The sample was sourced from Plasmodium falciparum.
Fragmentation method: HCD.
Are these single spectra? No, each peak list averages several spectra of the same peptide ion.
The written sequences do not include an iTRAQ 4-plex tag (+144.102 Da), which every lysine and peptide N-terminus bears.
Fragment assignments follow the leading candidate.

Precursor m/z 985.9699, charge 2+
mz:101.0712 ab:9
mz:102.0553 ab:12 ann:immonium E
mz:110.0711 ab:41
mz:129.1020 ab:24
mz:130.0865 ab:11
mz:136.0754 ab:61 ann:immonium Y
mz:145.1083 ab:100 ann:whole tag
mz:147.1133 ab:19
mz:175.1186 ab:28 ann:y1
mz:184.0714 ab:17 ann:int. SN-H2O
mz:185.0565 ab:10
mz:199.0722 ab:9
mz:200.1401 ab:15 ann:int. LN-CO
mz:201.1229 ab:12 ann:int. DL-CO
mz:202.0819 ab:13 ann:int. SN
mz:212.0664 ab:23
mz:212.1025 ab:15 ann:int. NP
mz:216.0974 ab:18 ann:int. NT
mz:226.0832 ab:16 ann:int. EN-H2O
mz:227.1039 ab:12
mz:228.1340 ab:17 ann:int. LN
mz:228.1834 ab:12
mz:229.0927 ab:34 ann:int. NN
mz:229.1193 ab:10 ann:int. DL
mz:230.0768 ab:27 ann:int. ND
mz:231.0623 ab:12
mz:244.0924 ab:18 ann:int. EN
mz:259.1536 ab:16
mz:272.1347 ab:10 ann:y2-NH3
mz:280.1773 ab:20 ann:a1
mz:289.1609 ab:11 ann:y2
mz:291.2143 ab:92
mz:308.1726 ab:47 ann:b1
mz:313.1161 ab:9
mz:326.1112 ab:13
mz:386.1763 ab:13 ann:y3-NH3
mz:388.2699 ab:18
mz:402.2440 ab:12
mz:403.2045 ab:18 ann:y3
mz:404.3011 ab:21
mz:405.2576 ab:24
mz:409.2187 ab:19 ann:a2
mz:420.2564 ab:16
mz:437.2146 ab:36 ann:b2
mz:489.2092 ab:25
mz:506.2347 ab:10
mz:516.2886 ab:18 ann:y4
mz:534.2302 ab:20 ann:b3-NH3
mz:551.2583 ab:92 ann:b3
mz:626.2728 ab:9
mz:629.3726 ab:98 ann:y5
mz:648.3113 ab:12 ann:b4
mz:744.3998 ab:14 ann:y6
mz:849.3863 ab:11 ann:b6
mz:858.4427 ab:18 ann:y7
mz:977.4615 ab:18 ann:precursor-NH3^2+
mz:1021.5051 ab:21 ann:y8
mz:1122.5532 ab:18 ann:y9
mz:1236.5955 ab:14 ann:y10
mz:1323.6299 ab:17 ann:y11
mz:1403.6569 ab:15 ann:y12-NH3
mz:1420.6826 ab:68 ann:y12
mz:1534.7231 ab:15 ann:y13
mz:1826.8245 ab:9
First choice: YENPSNTYNDLLNNR [almost certain]
Formula: C81[13C]3H127N24[15N]O30
Monoisotopic mass: 1969.9252 Da
Backbone bonds with an ion: 14 of 14